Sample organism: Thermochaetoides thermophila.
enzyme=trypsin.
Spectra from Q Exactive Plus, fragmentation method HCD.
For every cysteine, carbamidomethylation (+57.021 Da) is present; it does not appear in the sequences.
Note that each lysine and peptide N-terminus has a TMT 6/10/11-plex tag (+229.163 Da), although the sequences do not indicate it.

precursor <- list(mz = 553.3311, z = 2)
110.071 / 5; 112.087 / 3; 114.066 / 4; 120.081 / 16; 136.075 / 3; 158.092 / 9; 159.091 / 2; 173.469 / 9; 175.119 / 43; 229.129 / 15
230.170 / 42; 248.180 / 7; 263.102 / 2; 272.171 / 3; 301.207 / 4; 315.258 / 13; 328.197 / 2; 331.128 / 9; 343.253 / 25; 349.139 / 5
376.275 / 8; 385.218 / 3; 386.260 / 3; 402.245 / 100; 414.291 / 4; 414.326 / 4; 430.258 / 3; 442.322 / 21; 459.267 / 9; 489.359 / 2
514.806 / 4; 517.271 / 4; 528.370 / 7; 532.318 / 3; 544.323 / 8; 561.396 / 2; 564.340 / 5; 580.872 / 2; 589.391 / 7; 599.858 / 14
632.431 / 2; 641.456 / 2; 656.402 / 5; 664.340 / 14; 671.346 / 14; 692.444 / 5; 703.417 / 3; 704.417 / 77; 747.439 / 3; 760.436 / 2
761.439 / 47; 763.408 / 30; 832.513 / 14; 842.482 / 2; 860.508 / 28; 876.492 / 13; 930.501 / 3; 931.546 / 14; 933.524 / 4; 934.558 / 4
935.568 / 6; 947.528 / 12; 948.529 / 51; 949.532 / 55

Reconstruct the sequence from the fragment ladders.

The precursor at m/z 553.3311 with charge 2+ has a neutral mass of 1104.648 Da.

y-ion ladder, read starting at the C-terminus, from H2O plus a proton (19.018):
y1 175.119: +156.101 = R
y? 402.245: +227.126 = maybe A + R, or L/I + N, or Q + V; order not shown
y? 517.271: +115.026 = D
y? 664.340: +147.069 = F
y? 763.408: +99.068 = V
Last y -> MH+ (whole peptide): 342.25 = L/I with the terminal +229.16

b series | from N-terminus | start H+ (1.007):
b1 343.253: +342.246 = L/I with the terminal +229.16
b2 442.322: +99.069 = V
b3 589.391: +147.069 = F
b4 704.417: +115.026 = D
b5 761.439: +57.022 = G
b6 860.508: +99.069 = V
b7 931.546: +71.038 = A
The last b ion falls 156.10 short of MH+ minus water, which corresponds to R

Answer: the peptide is LVFDGVAR, with calculated mass 1104.649 Da. Caveat: nothing in these steps tells L from I.

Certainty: very high, 99%
Matched peaks: 175.119 (y1+), 402.245 (y4+), 517.271 (y5+), 664.340 (y6+), 763.408 (y7+), 343.253 (b1+), 442.322 (b2+), 589.391 (b3+), 704.417 (b4+), 761.439 (b5+), 860.508 (b6+), 931.546 (b7+), 158.092 (y1-NH3+), 229.129 (y2-NH3+), 328.197 (y3-NH3+), 385.218 (y4-NH3+), 315.258 (a1+), 414.326 (a2+), 561.396 (a3+), 832.513 (a6+), 544.323 (parent-H2O++), 263.102 (FD internal), 112.087 (Imm-R-NH3), 120.081 (Imm-F), 230.170 (intact tag)